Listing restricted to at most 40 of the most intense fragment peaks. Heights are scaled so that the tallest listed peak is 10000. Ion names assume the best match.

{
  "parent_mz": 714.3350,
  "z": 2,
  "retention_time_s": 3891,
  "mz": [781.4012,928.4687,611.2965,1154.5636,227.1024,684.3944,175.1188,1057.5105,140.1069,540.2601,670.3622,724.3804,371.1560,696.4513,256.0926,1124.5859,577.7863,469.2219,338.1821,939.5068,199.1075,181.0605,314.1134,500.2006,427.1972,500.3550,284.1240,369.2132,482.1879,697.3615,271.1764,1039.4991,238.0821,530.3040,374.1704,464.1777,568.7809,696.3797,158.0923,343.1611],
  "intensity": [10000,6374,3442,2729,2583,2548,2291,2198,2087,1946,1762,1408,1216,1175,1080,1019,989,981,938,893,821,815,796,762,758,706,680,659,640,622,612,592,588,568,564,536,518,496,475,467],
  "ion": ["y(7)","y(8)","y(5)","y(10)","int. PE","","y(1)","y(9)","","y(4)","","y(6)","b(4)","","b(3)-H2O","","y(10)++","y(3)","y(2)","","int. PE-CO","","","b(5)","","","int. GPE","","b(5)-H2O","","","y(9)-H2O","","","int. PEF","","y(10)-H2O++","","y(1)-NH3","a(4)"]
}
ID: [Acetyl]-SSGPEFGLAAMYR (0.99)
Modifications: acetylation on the N-terminus; Monoisotopic mass: 1426.6551 Da; Share of listed intensity explained: 72%; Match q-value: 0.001; Protein: Archaeal histone (NVIE_010150, A0A060HNU7); Position in protein: 2-14; Observed mass: 1426.655 Da; Stretches of unproven order: S1-G3

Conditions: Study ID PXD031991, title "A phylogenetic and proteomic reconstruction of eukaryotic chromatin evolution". Experimental condition: organism: Acanthamoeba castellanii; extract: acid-extracted histones. The proteins underwent trypsin digestion. Run on Orbitrap Fusion Lumos, fragmented with HCD.